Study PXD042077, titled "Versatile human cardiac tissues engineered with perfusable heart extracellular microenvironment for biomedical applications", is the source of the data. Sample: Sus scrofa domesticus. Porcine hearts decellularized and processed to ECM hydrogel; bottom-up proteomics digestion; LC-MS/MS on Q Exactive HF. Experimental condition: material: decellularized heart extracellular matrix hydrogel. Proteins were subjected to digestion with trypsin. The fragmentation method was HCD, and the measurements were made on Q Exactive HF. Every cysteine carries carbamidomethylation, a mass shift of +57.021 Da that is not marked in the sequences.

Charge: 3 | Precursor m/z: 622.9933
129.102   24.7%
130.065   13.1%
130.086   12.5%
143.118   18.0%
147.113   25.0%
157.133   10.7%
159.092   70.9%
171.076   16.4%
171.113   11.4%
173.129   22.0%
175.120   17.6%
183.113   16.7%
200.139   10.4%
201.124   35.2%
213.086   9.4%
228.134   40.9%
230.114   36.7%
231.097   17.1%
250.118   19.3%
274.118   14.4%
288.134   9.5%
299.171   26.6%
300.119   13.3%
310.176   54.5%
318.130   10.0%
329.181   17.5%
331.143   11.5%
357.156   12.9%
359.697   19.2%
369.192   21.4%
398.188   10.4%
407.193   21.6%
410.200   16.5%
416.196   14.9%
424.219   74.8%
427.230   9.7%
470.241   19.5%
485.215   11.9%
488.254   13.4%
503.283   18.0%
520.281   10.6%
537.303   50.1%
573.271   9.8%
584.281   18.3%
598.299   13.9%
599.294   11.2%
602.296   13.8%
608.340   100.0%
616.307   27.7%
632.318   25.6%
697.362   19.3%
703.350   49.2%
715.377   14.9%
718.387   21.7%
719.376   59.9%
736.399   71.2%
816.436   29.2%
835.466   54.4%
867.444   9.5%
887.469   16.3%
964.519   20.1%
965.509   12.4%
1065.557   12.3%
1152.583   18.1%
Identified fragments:
  147.113 y(1)
  310.176 y(2)
  424.219 y(3)
  537.303 y(4)
  608.340 y(5)
  736.399 y(6)
  835.466 y(7)
  964.519 y(8)
  1065.557 y(9)
  1152.583 y(10)
  201.124 b(2)
  488.254 b(4)
  616.307 b(5)
  715.377 b(6)
  129.102 y(1)-H2O
  130.086 y(1)-NH3
  407.193 y(3)-NH3
  520.281 y(4)-NH3
  719.376 y(6)-NH3
  183.113 b(2)-H2O
  369.192 b(3)-H2O
  470.241 b(4)-H2O
  598.299 b(5)-H2O
  697.362 b(6)-H2O
  173.129 a(2)
  200.139 int QV-CO
  213.086 int TE-H2O
  228.134 int QV
  230.114 int TQ
  231.097 int TE
  274.118 int SW
  288.134 int WT
  299.171 int VQA
  300.119 int STE-H2O
  318.130 int STE
  329.181 int TQV
  416.196 int WTQ
  427.230 int QALN
  159.092 imm(W)
Call: LSWTQVSTEVQALNYK, probability 0.99
Modifications: none
Molecular formula: C84H131N21O27
Bonds covered: 13 of 15
Order not shown by the fragments: L1-S2, W3-T4